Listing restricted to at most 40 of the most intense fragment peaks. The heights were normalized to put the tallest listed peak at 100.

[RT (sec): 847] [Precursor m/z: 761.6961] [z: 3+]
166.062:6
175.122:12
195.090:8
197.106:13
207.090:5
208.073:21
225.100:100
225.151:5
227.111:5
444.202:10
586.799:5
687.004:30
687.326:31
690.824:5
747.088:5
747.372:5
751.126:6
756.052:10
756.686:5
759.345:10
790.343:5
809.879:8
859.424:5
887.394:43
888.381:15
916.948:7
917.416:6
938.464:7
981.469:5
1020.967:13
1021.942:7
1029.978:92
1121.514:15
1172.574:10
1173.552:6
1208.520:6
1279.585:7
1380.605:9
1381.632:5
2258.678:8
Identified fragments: 175.122 y1, 790.343 y8, 887.394 y9, 444.202 y9++, 1121.514 y11, 1208.520 y12, 1279.585 y13, 1380.605 y14, 690.824 y14++, 759.345 y15++, 809.879 y16++, 916.948 y18++, 981.469 y19++, 1029.978 y20++, 225.100 b2, 747.372 b14++, 1020.967 y20-H2O++, 207.090 b2-H2O, 197.106 a2
Best hit: SHPETLTHTASPHPGGAEEGDR
Confidence: 0.99
Mods: none
Share of listed intensity explained: 64%
Bonds covered: 12 of 21
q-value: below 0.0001
Order taken from the database: S1-H2, T5-L6, P12-H13, G15-D21

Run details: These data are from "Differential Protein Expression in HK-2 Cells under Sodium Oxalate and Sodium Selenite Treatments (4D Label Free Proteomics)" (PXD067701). The sample material stems from Homo sapiens. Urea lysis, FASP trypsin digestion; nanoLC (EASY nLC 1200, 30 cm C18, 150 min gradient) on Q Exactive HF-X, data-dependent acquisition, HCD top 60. Experimental condition: strain: HK-2; material: cells. Digested with trypsin. Precursors were fragmented using HCD.